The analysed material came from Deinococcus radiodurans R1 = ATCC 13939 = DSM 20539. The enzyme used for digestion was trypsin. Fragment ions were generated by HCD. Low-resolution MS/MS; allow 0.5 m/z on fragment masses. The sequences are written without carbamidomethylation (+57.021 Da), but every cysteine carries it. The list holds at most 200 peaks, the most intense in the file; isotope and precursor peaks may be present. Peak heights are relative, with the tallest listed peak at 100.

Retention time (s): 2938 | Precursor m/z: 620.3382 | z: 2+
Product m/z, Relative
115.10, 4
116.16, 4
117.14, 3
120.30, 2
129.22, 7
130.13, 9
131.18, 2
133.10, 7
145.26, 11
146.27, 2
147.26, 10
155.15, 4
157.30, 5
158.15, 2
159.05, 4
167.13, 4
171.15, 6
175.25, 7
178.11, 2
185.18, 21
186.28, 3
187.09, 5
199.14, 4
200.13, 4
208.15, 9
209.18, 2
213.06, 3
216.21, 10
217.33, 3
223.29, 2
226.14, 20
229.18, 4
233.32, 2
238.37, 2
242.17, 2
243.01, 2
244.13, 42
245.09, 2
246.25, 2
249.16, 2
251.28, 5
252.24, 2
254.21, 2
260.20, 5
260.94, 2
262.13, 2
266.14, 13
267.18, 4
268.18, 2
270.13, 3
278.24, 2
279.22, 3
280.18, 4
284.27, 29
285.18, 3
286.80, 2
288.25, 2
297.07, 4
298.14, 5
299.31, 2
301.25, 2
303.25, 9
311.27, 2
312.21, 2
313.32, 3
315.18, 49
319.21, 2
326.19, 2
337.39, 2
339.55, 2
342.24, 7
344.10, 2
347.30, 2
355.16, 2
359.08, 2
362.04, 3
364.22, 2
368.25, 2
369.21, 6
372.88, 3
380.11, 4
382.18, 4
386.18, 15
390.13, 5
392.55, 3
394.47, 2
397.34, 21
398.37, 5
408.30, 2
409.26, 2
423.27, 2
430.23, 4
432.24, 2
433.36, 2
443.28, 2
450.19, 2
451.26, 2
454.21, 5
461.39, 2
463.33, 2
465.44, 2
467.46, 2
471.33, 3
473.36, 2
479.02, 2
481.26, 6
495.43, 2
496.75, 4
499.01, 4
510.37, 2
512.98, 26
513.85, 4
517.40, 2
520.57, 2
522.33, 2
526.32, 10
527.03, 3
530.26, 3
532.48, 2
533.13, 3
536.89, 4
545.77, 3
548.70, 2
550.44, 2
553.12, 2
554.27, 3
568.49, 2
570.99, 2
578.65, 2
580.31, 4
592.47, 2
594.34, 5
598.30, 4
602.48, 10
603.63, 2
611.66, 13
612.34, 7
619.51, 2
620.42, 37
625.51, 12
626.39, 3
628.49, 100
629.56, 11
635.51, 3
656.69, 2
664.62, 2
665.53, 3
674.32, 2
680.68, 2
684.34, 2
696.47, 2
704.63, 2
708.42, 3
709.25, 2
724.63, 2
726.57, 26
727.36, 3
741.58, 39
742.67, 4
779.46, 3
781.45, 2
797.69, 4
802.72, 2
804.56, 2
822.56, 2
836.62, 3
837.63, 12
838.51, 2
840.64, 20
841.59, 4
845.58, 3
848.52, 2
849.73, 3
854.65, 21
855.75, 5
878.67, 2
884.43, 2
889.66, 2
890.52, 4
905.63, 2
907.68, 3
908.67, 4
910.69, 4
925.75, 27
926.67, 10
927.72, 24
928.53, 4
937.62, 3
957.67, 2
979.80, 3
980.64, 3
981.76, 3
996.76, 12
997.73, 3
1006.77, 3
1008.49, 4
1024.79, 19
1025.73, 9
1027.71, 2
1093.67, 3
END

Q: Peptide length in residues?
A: 12 amino acid residues.

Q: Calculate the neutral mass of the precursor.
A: The expression (m/z − 1.00728) × 2 evaluates to 1238.662 Da.

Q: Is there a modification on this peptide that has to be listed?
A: No modifications to list.

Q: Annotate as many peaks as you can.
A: 175.25 -> y1 +R | 303.25 -> y2 +Q | 628.49 -> y5 +PVE | 741.58 -> y6 +L | 840.64 -> y7 +V | 927.72 -> y8 +S | 1024.79 -> y9 +P | 512.98 -> y9 2+ | 145.26 -> b2 +SG | 216.21 -> b3 +A | 313.32 -> b4 +P | 937.62 -> b10 | 611.66 -> precursor-H2O 2+ | 629.56 -> y5 13C | 742.67 -> y6 13C | 841.59 -> y7 13C | 928.53 -> y8 13C | 1025.73 -> y9 13C

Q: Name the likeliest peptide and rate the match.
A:
#1 SGAPSVLPVEQR: near certain

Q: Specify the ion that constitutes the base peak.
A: The peak at m/z 628.49 comes from y5, that is, the last 5 residues (PVEQR), charge 1+.